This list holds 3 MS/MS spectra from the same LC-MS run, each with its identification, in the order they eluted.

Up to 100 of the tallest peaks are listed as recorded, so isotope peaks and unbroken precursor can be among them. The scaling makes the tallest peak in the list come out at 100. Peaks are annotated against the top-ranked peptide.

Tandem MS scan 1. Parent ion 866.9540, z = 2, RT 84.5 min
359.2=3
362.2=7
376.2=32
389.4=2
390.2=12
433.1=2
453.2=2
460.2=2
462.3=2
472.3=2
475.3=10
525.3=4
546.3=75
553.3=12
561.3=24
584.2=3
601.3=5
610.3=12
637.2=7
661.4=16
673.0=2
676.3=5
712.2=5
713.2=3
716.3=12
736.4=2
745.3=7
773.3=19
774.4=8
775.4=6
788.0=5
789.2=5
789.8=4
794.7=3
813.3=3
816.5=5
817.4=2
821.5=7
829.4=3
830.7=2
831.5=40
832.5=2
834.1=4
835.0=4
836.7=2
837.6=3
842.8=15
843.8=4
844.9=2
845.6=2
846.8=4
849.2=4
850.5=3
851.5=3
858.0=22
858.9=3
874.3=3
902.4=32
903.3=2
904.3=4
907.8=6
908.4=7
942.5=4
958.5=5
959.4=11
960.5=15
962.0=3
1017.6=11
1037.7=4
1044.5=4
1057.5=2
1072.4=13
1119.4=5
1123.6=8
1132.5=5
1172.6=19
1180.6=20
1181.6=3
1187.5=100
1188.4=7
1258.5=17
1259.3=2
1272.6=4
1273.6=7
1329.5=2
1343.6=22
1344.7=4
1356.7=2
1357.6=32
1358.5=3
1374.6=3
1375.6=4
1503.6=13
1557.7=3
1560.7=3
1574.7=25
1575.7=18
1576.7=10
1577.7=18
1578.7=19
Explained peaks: 359.2 (y1-NH3), 362.2 (a1), 376.2 (y1), 390.2 (b1), 475.3 (y2), 525.3 (a2), 546.3 (y3), 553.3 (b2), 610.3 (b3), 661.4 (y4), 745.3 (a4), 773.3 (b4), 831.5 (y6), 832.5 (y6 M+1), 858.0 (precursor-H2O²⁺), 902.4 (b5), 903.3 (b5 M+1), 942.5 (y7-H2O), 959.4 (b6), 960.5 (y7), 1044.5 (a7), 1072.4 (b7), 1123.6 (y8), 1180.6 (y9), 1181.6 (y9 M+1), 1187.5 (b8), 1188.4 (b8 M+1), 1258.5 (b9), 1343.6 (y10), 1344.7 (y10 M+1), 1357.6 (b10), 1358.5 (b10 M+1)
Peptide candidates:
  [TMT6plex]-C[Carbamidomethyl]YGYEGIDAVK[TMT6plex] (almost certain)
Theoretical neutral mass: 1731.8908 Da | Precursor error: +1.6 ppm

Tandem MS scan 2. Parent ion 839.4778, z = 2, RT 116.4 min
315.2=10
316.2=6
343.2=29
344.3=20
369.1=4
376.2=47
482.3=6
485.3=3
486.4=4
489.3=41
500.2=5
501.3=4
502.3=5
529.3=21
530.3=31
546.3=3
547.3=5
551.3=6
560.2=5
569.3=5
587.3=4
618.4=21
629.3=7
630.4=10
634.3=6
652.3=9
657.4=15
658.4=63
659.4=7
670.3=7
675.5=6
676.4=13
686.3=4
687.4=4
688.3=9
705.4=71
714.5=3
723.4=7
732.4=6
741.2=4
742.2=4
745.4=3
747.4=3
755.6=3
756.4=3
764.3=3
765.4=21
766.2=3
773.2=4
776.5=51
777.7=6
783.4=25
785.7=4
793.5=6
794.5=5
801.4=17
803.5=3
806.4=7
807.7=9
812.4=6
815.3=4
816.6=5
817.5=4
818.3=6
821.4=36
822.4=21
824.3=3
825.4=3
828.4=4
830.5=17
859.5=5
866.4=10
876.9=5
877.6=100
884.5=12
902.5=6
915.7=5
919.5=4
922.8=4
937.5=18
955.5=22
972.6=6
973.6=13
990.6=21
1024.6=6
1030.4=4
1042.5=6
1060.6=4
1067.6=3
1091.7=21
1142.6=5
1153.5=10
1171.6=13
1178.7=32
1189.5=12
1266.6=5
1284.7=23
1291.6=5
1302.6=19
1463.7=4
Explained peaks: 369.1 (b4-H2O), 376.2 (y1), 482.3 (b5-H2O), 489.3 (y2), 500.2 (b5), 546.3 (y8²⁺), 569.3 (b6-H2O), 587.3 (b6), 618.4 (y3), 670.3 (b7-H2O), 687.4 (y4-H2O), 688.3 (b7), 705.4 (y4), 732.4 (y12²⁺), 776.5 (y5), 777.7 (y5 M+1), 783.4 (b8-H2O), 801.4 (b8), 830.5 (precursor-H2O²⁺), 859.5 (y6-H2O), 877.6 (y6), 884.5 (b9-H2O), 902.5 (b9), 955.5 (b10-H2O), 972.6 (y7-H2O), 973.6 (b10 or y7-NH3), 990.6 (y7), 1042.5 (b11-H2O), 1060.6 (b11), 1091.7 (y8), 1171.6 (b12-H2O), 1178.7 (y9), 1189.5 (b12), 1284.7 (b13-H2O), 1302.6 (b13)
Peptide candidates:
  TIGDLSTLTASEIK[TMT6plex] (almost certain)
Theoretical neutral mass: 1676.9399 Da | Precursor error: +0.7 ppm

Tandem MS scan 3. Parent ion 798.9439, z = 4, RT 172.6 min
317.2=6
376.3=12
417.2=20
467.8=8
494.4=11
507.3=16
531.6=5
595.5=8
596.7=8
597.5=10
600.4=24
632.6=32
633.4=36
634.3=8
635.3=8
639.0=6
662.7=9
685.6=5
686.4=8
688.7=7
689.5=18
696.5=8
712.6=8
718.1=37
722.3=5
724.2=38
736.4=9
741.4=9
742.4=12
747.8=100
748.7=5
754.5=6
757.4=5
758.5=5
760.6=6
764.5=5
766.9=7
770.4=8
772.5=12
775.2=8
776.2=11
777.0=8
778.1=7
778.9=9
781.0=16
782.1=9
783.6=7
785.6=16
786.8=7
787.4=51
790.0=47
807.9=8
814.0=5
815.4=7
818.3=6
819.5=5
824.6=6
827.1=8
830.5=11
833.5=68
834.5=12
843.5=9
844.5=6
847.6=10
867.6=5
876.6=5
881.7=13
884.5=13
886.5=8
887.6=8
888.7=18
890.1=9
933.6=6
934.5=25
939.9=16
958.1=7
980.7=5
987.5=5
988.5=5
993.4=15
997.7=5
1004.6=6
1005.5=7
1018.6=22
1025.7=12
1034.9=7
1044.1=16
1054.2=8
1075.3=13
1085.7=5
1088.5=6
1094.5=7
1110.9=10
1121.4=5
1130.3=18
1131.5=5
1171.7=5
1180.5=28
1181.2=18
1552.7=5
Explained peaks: 317.2 (a1), 376.3 (y1), 417.2 (y5²⁺), 467.8 (y6²⁺), 507.3 (y2), 600.4 (b7²⁺), 635.3 (y3), 686.4 (b4), 736.4 (y4), 815.4 (y5-H2O), 827.1 (b11²⁺), 833.5 (y5), 834.5 (y5 M+1), 884.5 (b12²⁺), 934.5 (y6), 958.1 (b13²⁺), 987.5 (y7-H2O), 993.4 (b14²⁺), 997.7 (y16²⁺), 1005.5 (y7), 1044.1 (b15²⁺), 1088.5 (y8-H2O), 1094.5 (b16²⁺), 1130.3 (b17²⁺), 1180.5 (b18²⁺)
Peptide candidates:
  [TMT6plex]-DLLN[Deamidated]GVK[TMT6plex]PQDIDFATTATPTQMK[TMT6plex] (highly likely)
Theoretical neutral mass: 3191.7357 Da | Precursor error: +3.4 ppm

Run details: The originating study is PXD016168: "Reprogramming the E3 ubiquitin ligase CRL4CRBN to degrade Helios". The sample was sourced from Homo sapiens. Recorded for this sample: run type: fraction series; strain: Jurkat; material: cells; health: T-cell acute lymphoblastic leukemia cell line; time: 4 hours; tmt channels: vehicle (DMSO) x3, ALV1 1 µM, ALV2 1 µM; fraction: 2. enzyme=trypsin. Fragmentation: CID; instrument: Orbitrap Fusion Lumos. Low-resolution MS/MS; allow 0.5 m/z on fragment masses.